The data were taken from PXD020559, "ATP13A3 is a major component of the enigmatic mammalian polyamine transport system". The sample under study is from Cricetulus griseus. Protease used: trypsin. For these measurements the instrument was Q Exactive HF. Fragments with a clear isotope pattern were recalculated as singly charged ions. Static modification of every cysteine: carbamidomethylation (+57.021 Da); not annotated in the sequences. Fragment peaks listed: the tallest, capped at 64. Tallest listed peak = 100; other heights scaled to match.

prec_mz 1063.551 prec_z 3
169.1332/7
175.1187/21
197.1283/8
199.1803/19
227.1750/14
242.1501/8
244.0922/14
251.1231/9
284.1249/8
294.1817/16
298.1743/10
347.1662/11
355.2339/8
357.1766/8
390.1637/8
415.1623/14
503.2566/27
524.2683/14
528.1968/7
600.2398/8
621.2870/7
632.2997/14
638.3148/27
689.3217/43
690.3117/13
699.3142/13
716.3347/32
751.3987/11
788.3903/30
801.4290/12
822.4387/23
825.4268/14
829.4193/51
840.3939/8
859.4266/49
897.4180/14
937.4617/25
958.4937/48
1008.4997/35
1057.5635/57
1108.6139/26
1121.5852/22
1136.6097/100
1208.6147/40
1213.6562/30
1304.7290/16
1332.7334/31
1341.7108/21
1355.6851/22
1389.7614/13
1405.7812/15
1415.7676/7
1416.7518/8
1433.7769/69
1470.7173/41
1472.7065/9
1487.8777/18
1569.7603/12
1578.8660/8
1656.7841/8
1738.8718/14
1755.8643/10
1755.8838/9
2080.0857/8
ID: [Gln->pyro-Glu]-QGLYDRLPPLPVTPGMEGAGVVVAVGEGVGDR (99%)
PTMs: cyclisation to pyroglutamate on the N-terminus; Theoretical neutral mass: 3187.6336 Da; Bonds covered: 16 of 31; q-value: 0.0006; Source protein: Synaptic vesicle membrane protein VAT-1 homolog (A0A8C2LCW7); Location: 110-141; Species: Cricetulus griseus
Interpreted peaks: 169.1332 PV-CO internal, 175.1187 y1+, 197.1283 PV internal, 244.0922 GEG internal, 298.1743 PVT internal, 347.1662 y3+, 355.2339 GVVV internal, 357.1766 AVGE internal, 415.1623 PGME internal, 503.2566 y5+, 632.2997 y6+, 689.3217 y7+, 699.3142 b6-NH3+, 716.3347 b6+, 788.3903 y8+, 801.4290 a7+, 829.4193 b7+, 859.4266 y9+, 958.4937 y10+, 1008.4997 b20-NH3++, 1057.5635 y11+, 1108.6139 a10+, 1136.6097 b10+, 1213.6562 y13+, 1304.7290 a12+, 1332.7334 b12+, 1341.7108 y15+, 1405.7812 a13+, 1415.7676 b13-H2O+, 1416.7518 b13-NH3+, 1433.7769 b13+, 1755.8643 y19+